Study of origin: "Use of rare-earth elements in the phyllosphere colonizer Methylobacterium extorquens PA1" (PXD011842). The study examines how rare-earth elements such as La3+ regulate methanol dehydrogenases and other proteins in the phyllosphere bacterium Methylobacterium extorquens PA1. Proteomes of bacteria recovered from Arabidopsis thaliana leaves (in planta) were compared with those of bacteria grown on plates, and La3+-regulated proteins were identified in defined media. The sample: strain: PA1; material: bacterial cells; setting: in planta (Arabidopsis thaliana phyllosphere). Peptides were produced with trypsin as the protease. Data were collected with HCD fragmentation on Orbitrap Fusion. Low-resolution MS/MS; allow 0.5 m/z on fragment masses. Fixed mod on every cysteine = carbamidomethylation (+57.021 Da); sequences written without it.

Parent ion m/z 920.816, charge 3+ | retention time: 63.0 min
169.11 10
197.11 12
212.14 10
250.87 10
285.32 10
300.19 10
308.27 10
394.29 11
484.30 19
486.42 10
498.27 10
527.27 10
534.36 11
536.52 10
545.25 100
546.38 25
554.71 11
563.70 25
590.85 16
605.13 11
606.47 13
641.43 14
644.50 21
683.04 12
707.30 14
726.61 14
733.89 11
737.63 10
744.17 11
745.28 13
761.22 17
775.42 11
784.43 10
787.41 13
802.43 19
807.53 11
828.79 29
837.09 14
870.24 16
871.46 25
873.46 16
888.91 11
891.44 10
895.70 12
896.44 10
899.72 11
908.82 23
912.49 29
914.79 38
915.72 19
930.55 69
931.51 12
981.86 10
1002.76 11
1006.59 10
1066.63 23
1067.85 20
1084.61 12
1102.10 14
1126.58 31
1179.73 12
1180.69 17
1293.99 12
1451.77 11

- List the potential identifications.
  * IEAEREAAPVLLGNGNPVGAGTVPGTDR	99%

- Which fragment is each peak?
  300.19 is b5 2+, 484.30 is b9 2+, 527.27 is y5-H2O, 545.25 is y5, 546.38 is y5 M+1, 644.50 is y6, 745.28 is y7, 761.22 is b15 2+, 784.43 is y8-H2O, 802.43 is y8, 873.46 is y9, 912.49 is y10-H2O, 914.79 is parent-H2O 3+, 930.55 is y10, 931.51 is y10 M+1, 981.86 is y21 2+, 1066.63 is b10, 1126.58 is y12, 1179.73 is b11, 1293.99 is b27 2+

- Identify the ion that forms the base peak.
  The annotation at m/z 545.25 is y5, which stands for the last 5 residues (PGTDR), charge 1+.

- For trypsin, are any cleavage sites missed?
  Total missed: 1 (after R5).